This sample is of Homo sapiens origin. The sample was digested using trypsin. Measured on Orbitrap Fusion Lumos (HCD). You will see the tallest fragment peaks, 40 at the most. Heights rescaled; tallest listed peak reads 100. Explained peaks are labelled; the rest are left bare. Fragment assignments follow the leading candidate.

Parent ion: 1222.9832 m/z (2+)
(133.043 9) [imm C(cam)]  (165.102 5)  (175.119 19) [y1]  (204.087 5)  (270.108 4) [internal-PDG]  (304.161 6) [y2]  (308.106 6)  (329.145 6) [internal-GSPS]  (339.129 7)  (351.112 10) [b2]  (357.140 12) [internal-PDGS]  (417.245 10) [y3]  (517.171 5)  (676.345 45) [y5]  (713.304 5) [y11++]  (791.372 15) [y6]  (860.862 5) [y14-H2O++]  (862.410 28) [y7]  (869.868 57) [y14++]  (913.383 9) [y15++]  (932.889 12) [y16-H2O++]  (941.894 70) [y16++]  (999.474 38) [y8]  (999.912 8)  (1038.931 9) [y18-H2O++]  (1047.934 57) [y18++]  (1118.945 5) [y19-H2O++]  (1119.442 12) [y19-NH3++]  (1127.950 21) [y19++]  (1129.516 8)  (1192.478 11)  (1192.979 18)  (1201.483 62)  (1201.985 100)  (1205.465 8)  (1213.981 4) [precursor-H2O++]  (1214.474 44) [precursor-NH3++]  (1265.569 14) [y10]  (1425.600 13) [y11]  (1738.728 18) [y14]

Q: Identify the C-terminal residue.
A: Arginine, symbol R.

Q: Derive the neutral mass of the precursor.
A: Evaluating 2 × (m/z − 1.00728) gives 2443.952 Da.

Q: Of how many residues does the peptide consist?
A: 20 residues.

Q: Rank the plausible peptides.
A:
1. (carb)-FC(cam)PDGSPSEC(cam)HEHADC(cam)VLER - high

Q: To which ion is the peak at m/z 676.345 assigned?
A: The ion at m/z 676.345 is y5, corresponding to the last 5 residues (CVLER), charge 1+.

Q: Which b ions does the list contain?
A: b2.

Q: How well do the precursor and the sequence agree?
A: Referenced to the computed m/z of 1222.9863, the error is -2.5 ppm.

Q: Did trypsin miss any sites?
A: No missed sites.